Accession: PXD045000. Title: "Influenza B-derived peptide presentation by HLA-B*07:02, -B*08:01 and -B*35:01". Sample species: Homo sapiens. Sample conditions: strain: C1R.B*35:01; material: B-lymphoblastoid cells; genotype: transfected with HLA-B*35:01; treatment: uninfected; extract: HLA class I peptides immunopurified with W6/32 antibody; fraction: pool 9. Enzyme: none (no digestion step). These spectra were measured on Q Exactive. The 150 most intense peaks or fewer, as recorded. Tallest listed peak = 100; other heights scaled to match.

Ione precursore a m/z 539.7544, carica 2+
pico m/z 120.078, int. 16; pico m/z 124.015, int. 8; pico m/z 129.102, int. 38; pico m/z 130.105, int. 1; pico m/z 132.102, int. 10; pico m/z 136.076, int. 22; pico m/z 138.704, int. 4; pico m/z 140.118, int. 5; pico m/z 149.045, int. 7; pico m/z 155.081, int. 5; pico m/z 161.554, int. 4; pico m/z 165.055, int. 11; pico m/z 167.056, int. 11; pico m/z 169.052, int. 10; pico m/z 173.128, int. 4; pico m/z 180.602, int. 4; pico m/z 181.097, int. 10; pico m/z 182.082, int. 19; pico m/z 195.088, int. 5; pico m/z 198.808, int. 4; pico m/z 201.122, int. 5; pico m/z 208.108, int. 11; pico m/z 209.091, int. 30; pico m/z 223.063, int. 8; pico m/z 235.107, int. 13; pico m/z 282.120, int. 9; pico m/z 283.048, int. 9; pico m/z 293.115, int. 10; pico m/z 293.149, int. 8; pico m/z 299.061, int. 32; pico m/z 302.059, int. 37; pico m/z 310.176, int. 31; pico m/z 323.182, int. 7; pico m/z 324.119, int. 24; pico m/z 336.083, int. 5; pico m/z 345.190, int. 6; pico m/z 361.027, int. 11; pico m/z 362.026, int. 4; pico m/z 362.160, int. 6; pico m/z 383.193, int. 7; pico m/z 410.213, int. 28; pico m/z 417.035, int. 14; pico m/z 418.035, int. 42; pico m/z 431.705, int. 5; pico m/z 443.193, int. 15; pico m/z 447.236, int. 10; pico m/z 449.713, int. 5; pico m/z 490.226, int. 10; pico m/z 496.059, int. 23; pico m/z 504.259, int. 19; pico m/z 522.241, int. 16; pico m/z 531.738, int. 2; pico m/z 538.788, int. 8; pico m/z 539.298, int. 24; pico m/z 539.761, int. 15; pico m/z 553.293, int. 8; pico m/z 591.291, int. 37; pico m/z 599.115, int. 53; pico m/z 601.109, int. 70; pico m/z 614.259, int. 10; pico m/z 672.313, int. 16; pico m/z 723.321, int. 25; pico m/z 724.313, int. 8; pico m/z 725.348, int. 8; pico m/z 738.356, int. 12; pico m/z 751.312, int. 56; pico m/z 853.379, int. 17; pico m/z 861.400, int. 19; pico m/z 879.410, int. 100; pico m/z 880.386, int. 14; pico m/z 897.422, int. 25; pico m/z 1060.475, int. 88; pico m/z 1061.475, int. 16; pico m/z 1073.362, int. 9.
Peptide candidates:
- QPDFSGHKY [very strong]
Precursor mass error: +5.8 ppm | Protein: Autotaxin (ENPP2, Q13822) | Residues: 310-318 | Measured neutral mass: 1077.494 Da | Stretches of unproven order: Q1-P2
Explained peaks: 120.078 imm F, 136.076 imm Y, 182.082 y1, 208.108 b2-H2O, 209.091 b2-NH3, 282.120 internal SGH, 293.149 y2-NH3, 310.176 y2, 323.182 internal GHK, 324.119 b3-NH3, 410.213 internal SGHK, 447.236 y3, 504.259 y4, 591.291 y5, 614.259 b6-H2O, 738.356 y6, 751.312 b7-H2O, 853.379 y7, 879.410 b8-H2O, 880.386 b8-NH3, 897.422 b8